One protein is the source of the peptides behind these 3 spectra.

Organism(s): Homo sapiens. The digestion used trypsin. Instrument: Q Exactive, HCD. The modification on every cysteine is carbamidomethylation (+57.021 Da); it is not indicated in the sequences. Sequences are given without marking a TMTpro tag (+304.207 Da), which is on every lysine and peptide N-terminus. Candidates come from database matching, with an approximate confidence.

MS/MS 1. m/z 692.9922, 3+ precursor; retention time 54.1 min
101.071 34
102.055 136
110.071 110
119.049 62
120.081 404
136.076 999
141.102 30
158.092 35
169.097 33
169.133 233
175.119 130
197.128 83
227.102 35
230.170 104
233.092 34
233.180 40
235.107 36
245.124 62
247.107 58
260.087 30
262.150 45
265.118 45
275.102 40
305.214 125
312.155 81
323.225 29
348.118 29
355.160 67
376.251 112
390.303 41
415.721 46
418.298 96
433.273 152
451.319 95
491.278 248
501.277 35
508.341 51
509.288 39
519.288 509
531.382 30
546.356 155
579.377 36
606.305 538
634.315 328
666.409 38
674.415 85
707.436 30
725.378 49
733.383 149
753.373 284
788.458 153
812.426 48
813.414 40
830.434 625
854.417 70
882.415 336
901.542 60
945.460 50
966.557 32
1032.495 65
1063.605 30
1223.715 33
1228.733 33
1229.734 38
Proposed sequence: ADN[+0.9840]FEYSDPVDGSISR (99%)
Labelled peaks:
- immonium E, 102.055
- immonium F, 120.081
- immonium Y, 136.076
- y1-NH3, 158.092
- internal-PV-CO, 169.133
- y1, 175.119
- internal-PV, 197.128
- y2-NH3, 245.124
- internal-DGS, 260.087
- y2, 262.150
- cleaved tag, 305.214
- internal-DPV, 312.155
- b1, 376.251
- y8^2, 415.721
- b2, 491.278
- y5-H2O, 501.277
- y5, 519.288
- b3, 606.305
- y6, 634.315
- a4, 725.378
- y7, 733.383
- b4, 753.373
- y8-H2O, 812.426
- y8-NH3, 813.414
- y8, 830.434
- a5, 854.417
- b5, 882.415
- y9, 945.460
- y10, 1032.495

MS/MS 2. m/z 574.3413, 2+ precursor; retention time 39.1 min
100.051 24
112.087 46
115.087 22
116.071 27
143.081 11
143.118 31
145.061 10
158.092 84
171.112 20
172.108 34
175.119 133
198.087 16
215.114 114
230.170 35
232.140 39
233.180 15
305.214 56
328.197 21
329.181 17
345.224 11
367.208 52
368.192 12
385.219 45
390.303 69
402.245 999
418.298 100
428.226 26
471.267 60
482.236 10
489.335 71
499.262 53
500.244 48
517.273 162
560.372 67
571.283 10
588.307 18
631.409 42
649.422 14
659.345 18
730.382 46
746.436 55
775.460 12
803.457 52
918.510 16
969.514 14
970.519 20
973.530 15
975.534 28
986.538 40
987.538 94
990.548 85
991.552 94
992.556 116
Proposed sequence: IAAAN[+0.9840]GIGR (99%)
Labelled peaks:
- immonium R-NH3, 112.087
- internal-AA-CO, 115.087
- internal-AA, 143.081
- internal-GI-CO, 143.118
- y1-NH3, 158.092
- internal-GI, 171.112
- y1, 175.119
- y2-NH3, 215.114
- y2, 232.140
- cleaved tag, 305.214
- y3-NH3, 328.197
- y3, 345.224
- y4-NH3, 385.219
- a1, 390.303
- y4, 402.245
- b1, 418.298
- b2, 489.335
- y5-NH3, 500.244
- y5, 517.273
- b3, 560.372
- y6-NH3, 571.283
- y6, 588.307
- b4, 631.409
- y7, 659.345
- y8, 730.382
- b5, 746.436
- a6, 775.460
- b6, 803.457

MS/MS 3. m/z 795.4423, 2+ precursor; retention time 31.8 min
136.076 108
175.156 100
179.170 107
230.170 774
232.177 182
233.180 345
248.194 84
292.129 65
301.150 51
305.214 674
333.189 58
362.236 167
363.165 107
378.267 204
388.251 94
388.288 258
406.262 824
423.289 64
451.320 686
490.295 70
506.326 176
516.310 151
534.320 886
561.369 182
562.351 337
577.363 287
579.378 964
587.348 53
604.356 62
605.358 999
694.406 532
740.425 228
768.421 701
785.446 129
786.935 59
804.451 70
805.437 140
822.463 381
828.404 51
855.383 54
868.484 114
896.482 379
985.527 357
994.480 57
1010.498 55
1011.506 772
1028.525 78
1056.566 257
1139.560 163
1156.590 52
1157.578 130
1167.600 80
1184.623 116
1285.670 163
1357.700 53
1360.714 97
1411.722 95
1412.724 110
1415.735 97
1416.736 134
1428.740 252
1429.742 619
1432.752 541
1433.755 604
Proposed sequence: TQAYQDQK (99%)
Labelled peaks:
- immonium Y, 136.076
- internal-YQ, 292.129
- cleaved tag, 305.214
- internal-QAY, 363.165
- a1, 378.267
- b1, 406.262
- y1, 451.320
- a2, 506.326
- b2-H2O, 516.310
- b2, 534.320
- y2-H2O, 561.369
- y2-NH3, 562.351
- a3, 577.363
- y2, 579.378
- b3-H2O, 587.348
- b3, 605.358
- y3, 694.406
- a4, 740.425
- b4, 768.421
- parent-NH3^2, 786.935
- y4-H2O, 804.451
- y4-NH3, 805.437
- y4, 822.463
- a5, 868.484
- b5, 896.482
- y5, 985.527
- b6-NH3, 994.480
- b6, 1011.506
- y6, 1056.566
- b7, 1139.560
- y7-NH3, 1167.600
- y7, 1184.623

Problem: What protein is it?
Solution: Phosphoglucomutase-1 (PGM1, P36871).

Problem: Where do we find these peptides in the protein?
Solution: TQAYQDQK (9-16), IAAANGIGR (77-85), ADNFEYSDPVDGSISR (471-486).

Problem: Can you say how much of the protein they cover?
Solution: 33 of 562 residues (6%).